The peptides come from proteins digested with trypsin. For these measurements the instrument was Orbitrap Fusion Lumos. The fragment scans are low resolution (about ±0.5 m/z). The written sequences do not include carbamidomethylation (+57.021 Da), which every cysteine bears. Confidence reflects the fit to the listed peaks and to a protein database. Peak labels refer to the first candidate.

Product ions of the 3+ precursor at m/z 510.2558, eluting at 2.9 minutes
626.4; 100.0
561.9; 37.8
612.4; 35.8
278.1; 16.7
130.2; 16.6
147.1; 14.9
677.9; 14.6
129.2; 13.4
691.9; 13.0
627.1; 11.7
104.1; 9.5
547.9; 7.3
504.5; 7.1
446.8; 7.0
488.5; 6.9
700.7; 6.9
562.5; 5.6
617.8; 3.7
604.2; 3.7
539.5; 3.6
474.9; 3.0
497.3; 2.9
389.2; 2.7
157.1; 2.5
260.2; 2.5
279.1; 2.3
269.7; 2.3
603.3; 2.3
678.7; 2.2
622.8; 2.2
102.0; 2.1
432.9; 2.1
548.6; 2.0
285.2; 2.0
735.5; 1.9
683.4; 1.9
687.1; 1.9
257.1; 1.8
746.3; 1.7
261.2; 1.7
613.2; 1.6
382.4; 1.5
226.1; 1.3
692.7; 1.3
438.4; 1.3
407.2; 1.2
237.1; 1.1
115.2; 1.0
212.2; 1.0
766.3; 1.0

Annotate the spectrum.
y1 +K 147.1, y2 +M 278.1, y10^2 622.8, b4^2 269.7, b7^2 +PQE 446.8, b8^2 +T 497.3, b9^2 +E 561.9, b10^2 +E 626.4, b11^2 +M 691.9, y1-NH3 130.2, y2-H2O 260.2, y3-H2O 389.2, y11-H2O^2 677.9, a1 or y1-H2O 129.2, parent-H2O^3 504.5, imm. M 104.1

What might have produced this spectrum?
RQPRPQETEEMK
Posterior probability: 0.99